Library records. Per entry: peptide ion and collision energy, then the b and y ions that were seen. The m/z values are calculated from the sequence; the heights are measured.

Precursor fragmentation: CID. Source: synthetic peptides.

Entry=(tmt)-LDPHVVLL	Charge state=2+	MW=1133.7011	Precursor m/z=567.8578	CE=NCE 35
#ProductMz,I(rel),ion
245.186,100,y(2)
344.254,100,y(3)
346.700,1300,b(4)++
396.734,3501,y(7)++
445.768,7798,b(6)++
458.281,10000,b(2)
502.311,7700,b(7)++
677.434,5698,y(6)
692.393,400,b(4)
791.461,800,b(5)
792.461,300,y(7)
890.530,200,b(6)
$$$$

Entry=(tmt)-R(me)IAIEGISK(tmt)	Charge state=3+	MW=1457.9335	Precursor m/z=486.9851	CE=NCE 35
#ProductMz,I(rel),ion
188.642,600,y(1)++
200.647,300,b(1)++
257.189,200,b(2)++
292.708,700,b(3)++
349.250,600,b(4)++
376.276,1700,y(1)
400.287,2000,b(1)
413.771,5200,b(5)++
442.282,3701,b(6)++
463.308,10000,y(2)
473.792,100,y(7)++
498.824,1300,b(7)++
513.371,300,b(2)
530.334,200,y(8)++
542.340,600,b(8)++
576.392,900,y(3)
584.408,300,b(3)
633.413,4500,y(4)
697.492,700,b(4)
762.456,800,y(5)
826.535,700,b(5)
875.540,200,y(6)
883.556,1500,b(6)
946.577,100,y(7)
996.640,400,b(7)
1083.672,100,b(8)
$$$$

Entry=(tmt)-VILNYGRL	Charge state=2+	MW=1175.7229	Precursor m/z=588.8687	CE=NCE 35
#ProductMz,I(rel),ion
288.203,100,y(2)
311.669,300,y(5)++
329.239,5000,b(1)
345.224,400,y(3)
442.323,4399,b(2)
508.288,1200,y(4)
523.321,10000,b(7)++
555.407,3401,b(3)
622.331,1801,y(5)
669.450,6201,b(4)
735.415,4399,y(6)
832.513,2800,b(5)
848.499,8501,y(7)
889.534,2400,b(6)
$$$$

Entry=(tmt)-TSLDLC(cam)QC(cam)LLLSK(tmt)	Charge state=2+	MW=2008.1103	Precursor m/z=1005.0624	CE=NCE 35
#ProductMz,I(rel),ion
331.218,500,b(1)
376.276,1801,y(1)
418.250,700,b(2)
463.308,3101,y(2)
531.334,1000,b(3)
576.392,2700,y(3)
646.361,10000,b(4)
689.476,2200,y(4)
759.445,1801,b(5)
802.560,1200,y(5)
839.957,200,y(12)++
919.476,1600,b(6)
962.591,3401,y(6)
1047.534,400,b(7)
1090.649,200,y(7)
1207.565,300,b(8)
1250.680,500,y(8)
1320.649,200,b(9)
1363.764,900,y(9)
1433.733,500,b(10)
1478.791,300,y(10)
1546.817,200,b(11)
1633.849,200,b(12)
1678.907,200,y(12)
$$$$

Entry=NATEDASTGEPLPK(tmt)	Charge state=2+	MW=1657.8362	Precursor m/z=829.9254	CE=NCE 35
#ProductMz,I(rel),ion
376.276,500,y(1)
416.178,100,b(4)
473.328,6201,y(2)
529.308,300,y(8)++
531.205,300,b(5)
586.413,400,y(3)
602.242,400,b(6)
683.465,10000,y(4)
686.862,100,y(11)++
689.274,300,b(7)
737.385,500,y(12)++
772.904,800,y(13)++
790.321,1100,b(8)
812.508,3899,y(5)
847.343,200,b(9)
869.529,2300,y(6)
970.577,1500,y(7)
976.385,3301,b(10)
1057.609,1400,y(8)
1073.438,700,b(11)
1128.646,500,y(9)
1186.522,2500,b(12)
1243.673,400,y(10)
1283.575,100,b(13)
1372.716,100,y(11)
$$$$

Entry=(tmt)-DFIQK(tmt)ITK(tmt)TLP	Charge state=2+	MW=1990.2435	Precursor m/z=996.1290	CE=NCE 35
#ProductMz,I(rel),ion
345.197,200,b(1)
492.266,100,b(2)
605.350,200,b(3)
687.460,300,y(4)
733.408,100,b(4)
788.508,300,y(5)
824.034,1500,y(10)++
831.531,2100,b(8)++
882.055,4600,b(9)++
901.592,200,y(6)
938.597,10000,b(10)++
1090.666,300,b(5)
1203.750,300,b(6)
1258.850,100,y(7)
1304.798,200,b(7)
1386.908,100,y(8)
1647.061,100,y(10)
$$$$

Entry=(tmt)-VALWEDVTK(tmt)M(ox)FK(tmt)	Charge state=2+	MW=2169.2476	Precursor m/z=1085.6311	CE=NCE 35
#ProductMz,I(rel),ion
329.239,900,b(1)
376.276,1700,y(1)
400.276,2700,b(2)
513.360,4299,b(3)
523.344,1899,y(2)
614.380,1801,y(6)++
670.380,1500,y(3)
671.894,1899,y(7)++
699.439,2500,b(4)
736.415,300,y(8)++
750.945,900,b(9)++
824.463,500,b(10)++
828.482,3701,b(5)
829.455,2400,y(9)++
885.997,600,y(10)++
897.997,700,b(11)++
921.515,2000,y(11)++
943.509,10000,b(6)
1027.637,1400,y(4)
1042.577,2700,b(7)
1128.685,1700,y(5)
1143.625,1600,b(8)
1227.754,5698,y(6)
1342.781,3000,y(7)
1471.823,1801,y(8)
1500.883,3000,b(9)
1647.918,800,b(10)
1657.902,2400,y(9)
1770.986,700,y(10)
1794.986,1300,b(11)
1842.024,1100,y(11)
$$$$

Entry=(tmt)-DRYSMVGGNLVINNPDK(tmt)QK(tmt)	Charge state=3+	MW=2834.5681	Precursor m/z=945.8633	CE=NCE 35
#ProductMz,I(rel),ion
345.197,4614,b(1)
376.276,3076,y(1)
431.300,2693,y(3)++
488.813,769,y(4)++
501.298,385,b(2)
504.334,769,y(2)
537.340,1538,y(5)++
594.361,769,y(6)++
605.298,2693,b(9)++
651.383,10000,y(7)++
661.840,2693,b(10)++
707.925,1154,y(8)++
711.374,1923,b(11)++
751.394,769,b(4)
757.459,1538,y(9)++
767.916,1154,b(12)++
814.001,769,y(10)++
824.938,1923,b(13)++
861.592,1923,y(3)
871.022,1538,y(11)++
881.959,7310,b(14)++
882.434,4614,b(5)
899.533,1538,y(12)++
928.044,8848,y(13)++
930.485,2693,b(15)++
976.619,769,y(4)
977.578,385,y(14)++
981.503,769,b(6)
987.999,1154,b(16)++
1038.524,385,b(7)
1043.098,1538,y(15)++
1073.672,2693,y(5)
1086.614,385,y(16)++
1166.628,1154,b(17)++
1168.146,769,y(17)++
1187.715,1154,y(6)
1209.588,769,b(9)
1230.657,1538,b(18)++
1246.196,1154,y(18)++
1301.758,1538,y(7)
1322.672,1154,b(10)
1414.842,1154,y(8)
1421.741,385,b(11)
1534.825,385,b(12)
1974.990,769,b(16)
$$$$

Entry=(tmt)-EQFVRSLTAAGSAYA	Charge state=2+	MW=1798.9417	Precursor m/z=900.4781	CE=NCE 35
#ProductMz,I(rel),ion
359.213,400,b(1)
487.271,700,b(2)
539.246,100,y(6)
545.316,300,b(7)++
595.840,700,b(8)++
610.283,200,y(7)
631.359,1400,b(9)++
634.340,800,b(3)
657.346,400,y(13)++
666.877,2200,b(10)++
695.388,2100,b(11)++
711.331,200,y(8)
721.375,200,y(14)++
733.408,1000,b(4)
738.904,7900,b(12)++
774.423,10000,b(13)++
824.415,200,y(9)
855.954,7500,b(14)++
889.509,300,b(5)
976.541,300,b(6)
1067.548,600,y(11)
1089.625,600,b(7)
1166.616,500,y(12)
1190.673,600,b(8)
1261.710,800,b(9)
1313.685,500,y(13)
1332.747,1000,b(10)
1389.769,400,b(11)
1441.743,700,y(14)
1476.801,300,b(12)
1547.838,400,b(13)
$$$$

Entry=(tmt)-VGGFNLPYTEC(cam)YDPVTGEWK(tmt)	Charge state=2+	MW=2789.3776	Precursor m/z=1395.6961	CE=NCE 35
#ProductMz,I(rel),ion
443.282,200,b(3)
562.355,1500,y(2)
590.350,500,b(4)
691.398,200,y(3)
704.393,2200,b(5)
742.358,900,y(10)++
748.419,900,y(4)
817.477,3501,b(6)
849.467,1000,y(5)
938.935,100,y(13)++
948.535,400,y(6)
1044.003,300,y(15)++
1045.588,10000,y(7)
1077.593,700,b(8)
1160.615,600,y(8)
1178.641,400,b(9)
1203.070,200,y(18)++
1231.580,100,y(19)++
1307.683,800,b(10)
1323.678,400,y(9)
1483.709,1000,y(10)
1612.751,200,y(11)
1630.777,600,b(12)
1713.799,500,y(12)
1745.804,6201,b(13)
1876.862,100,y(13)
1941.925,400,b(15)
1973.915,2700,y(14)
$$$$

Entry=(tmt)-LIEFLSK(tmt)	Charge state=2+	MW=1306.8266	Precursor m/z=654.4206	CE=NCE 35
#ProductMz,I(rel),ion
343.254,9702,b(1)
376.276,3501,y(1)
456.338,6899,b(2)
463.308,7598,y(2)
576.392,5898,y(3)
585.381,9902,b(3)
723.460,9800,y(4)
732.449,4700,b(4)
845.533,4700,b(5)
852.503,9502,y(5)
932.565,2200,b(6)
965.587,10000,y(6)
$$$$

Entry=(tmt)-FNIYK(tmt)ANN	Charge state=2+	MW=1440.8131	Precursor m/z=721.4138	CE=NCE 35
#ProductMz,I(rel),ion
377.239,1750,b(1)
491.282,2250,b(2)
533.298,500,y(7)++
562.847,8501,b(5)++
598.366,3000,b(6)++
604.366,2250,b(3)
655.387,10000,b(7)++
675.399,1250,y(4)
767.429,1500,b(4)
838.462,2500,y(5)
951.546,1250,y(6)
1065.589,1750,y(7)
1124.687,1000,b(5)
1195.724,1250,b(6)
$$$$